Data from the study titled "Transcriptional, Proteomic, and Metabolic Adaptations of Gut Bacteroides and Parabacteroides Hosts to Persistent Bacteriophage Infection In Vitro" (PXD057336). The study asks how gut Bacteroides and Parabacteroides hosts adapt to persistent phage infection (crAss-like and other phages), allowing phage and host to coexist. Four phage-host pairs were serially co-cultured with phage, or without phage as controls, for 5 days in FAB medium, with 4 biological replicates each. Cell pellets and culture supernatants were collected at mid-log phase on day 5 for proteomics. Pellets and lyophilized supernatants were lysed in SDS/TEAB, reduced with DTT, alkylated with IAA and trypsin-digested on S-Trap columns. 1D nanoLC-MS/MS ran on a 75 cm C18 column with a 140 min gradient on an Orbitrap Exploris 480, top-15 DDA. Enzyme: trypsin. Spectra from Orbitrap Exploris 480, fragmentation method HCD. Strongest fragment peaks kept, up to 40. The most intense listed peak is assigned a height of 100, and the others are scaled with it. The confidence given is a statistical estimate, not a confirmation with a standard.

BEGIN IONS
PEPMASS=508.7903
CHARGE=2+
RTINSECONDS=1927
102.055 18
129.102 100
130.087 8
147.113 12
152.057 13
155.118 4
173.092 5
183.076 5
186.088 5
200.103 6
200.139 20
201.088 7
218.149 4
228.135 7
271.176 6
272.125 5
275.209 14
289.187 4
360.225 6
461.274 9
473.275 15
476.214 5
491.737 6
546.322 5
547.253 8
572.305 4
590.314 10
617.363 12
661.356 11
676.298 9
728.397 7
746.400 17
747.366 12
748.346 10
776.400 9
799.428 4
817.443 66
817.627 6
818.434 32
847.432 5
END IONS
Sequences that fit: {"AKAEASVAAAK": "99%"}
Elemental formula: C43H77N13O15
Precursor mass error: -0.2 ppm
Intensity explained: 61%
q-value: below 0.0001
Protein's organism: Bacteroides intestinalis
Residues the ladder does not order: S6-V7
Marked peaks: 129.102: y1-18; 817.443: y9; 200.139: b2; 102.055: Imm-E; 746.400: y8; 473.275: y10^2+; 147.113: y1; 617.363: y7; 130.087: y1-17; 728.397: b8; 360.225: y4; 271.176: b3; 272.125: internal-AEA; 546.322: y6; 289.187: y3; 799.428: b9; 218.149: y2